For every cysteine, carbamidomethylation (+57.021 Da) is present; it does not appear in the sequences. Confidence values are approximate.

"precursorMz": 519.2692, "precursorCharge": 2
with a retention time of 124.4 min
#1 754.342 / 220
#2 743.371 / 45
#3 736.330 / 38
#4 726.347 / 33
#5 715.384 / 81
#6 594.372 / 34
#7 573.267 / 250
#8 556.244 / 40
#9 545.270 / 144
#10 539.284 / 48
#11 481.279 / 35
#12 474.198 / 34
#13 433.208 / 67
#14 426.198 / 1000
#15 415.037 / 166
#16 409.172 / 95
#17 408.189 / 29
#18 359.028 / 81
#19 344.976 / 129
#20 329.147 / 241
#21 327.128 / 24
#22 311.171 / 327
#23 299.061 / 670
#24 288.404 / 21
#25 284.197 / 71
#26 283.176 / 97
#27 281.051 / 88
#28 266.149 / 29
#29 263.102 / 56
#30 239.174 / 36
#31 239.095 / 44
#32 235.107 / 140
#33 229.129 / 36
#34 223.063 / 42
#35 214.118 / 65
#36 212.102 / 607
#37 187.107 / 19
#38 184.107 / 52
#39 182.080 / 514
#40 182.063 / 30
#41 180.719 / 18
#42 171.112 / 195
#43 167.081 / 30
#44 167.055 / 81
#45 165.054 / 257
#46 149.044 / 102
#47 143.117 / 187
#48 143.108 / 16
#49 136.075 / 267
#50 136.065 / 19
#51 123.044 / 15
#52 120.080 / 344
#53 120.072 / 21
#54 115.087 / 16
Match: GLIPNVDFY - confident, 98%
Calculated mass: 1036.5229 Da
Explained intensity: 50%
Bond coverage: 5 of 8
Specificity: one end was not made by the enzyme
Peak labels: immonium F 120.080; immonium Y 136.075; a2 143.117; b2 171.112; y1 182.080; b3 284.197; internal PNV 311.171; y2 329.147; internal PNVD 426.198; internal PNVDF 573.267; b6 594.372; y6-H2O 736.330; y6 754.342

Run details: organism=Staphylococcus aureus. Protein cleavage by trypsin. The data come from Orbitrap Fusion Lumos.